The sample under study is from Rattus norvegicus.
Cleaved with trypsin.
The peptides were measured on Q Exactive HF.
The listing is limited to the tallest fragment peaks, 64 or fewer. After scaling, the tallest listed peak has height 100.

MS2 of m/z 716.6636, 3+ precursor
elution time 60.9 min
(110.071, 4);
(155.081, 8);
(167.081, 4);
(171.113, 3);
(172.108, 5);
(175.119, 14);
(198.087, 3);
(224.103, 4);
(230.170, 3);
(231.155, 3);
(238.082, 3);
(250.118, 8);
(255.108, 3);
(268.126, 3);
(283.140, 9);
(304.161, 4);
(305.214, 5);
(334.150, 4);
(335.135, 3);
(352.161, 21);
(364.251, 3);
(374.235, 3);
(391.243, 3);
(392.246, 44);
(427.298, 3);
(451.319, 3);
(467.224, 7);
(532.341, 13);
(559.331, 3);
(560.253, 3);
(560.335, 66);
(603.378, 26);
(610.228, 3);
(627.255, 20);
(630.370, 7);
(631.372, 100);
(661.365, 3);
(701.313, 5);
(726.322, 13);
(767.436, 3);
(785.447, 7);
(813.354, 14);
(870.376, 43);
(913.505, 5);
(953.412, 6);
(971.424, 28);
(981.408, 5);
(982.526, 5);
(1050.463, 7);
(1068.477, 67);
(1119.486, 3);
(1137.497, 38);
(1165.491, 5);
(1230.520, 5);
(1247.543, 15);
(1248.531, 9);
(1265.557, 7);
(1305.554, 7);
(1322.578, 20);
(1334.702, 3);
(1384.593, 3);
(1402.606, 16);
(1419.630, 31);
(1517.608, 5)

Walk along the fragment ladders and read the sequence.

The precursor has m/z 716.6636 and charge 3+, which gives a neutral mass of 2146.969 Da.

y series read C-terminus first; origin at water plus a proton (19.018):
y1 175.119: +156.101 = R
y2 304.161: +129.042 = E
y3 467.224: +163.063 = Y
y4 627.255: +160.031 = C(+57.02)
y5 726.322: +99.067 = V
y6 813.354: +87.032 = S
y7 870.376: +57.022 = G
y8 971.424: +101.048 = T
y9 1068.477: +97.053 = P
y? 1517.608: +449.131 = an open gap
The whole peptide (MH+) lies 630.37 above the last y ion, matching an open gap

Start at 1.007 (a proton) and follow the b series from the N-terminus:
b1 392.246: +391.239 = S with the terminal +304.21
b3 560.335: +168.089 = a gap consistent with A + P
b4 631.372: +71.037 = A
b6 785.447: +154.075 = a gap consistent with G + P
b7 913.505: +128.058 = Q

Joining the ladders at b 913.505 and y 1068.477: 167.00 = S(+79.97)

These singly charged ions give only part of the sequence: [TMTpro]-S<gap 168.089>A<gap 154.075>QS[Phospho]PTGSVC[Carbamidomethyl]YER.

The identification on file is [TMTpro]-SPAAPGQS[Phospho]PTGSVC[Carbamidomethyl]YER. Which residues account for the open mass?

PA accounts for the 168.089 gap (calc. 168.090).
PG accounts for the 154.075 gap (calc. 154.074).
The peptide's calculated mass is 2146.968 Da.

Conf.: 99%
Identified fragments: 631.372 is b4 | 1068.477 is y9 | 560.335 is b3 | 392.246 is b1 | 870.376 is y7 | 1137.497 is y10-H3PO4 | 1419.630 is y13-H3PO4 | 971.424 is y8 | 603.378 is a4 | 1322.578 is y12-H3PO4 | 627.255 is y4 | 175.119 is y1 | 813.354 is y6 | 532.341 is a3 | 726.322 is y5 | 283.140 is int PGQ | 155.081 is int PG | 1050.463 is y9-H2O | 1265.557 is y11-H3PO4 | 467.224 is y3 | 785.447 is b6 | 953.412 is y8-H2O | 982.526 is b8-H3PO4 | 1517.608 is y13 | 305.214 is whole tag | 913.505 is b7 | 304.161 is y2 | 364.251 is a1 | 767.436 is b6-H2O | 610.228 is y4-NH3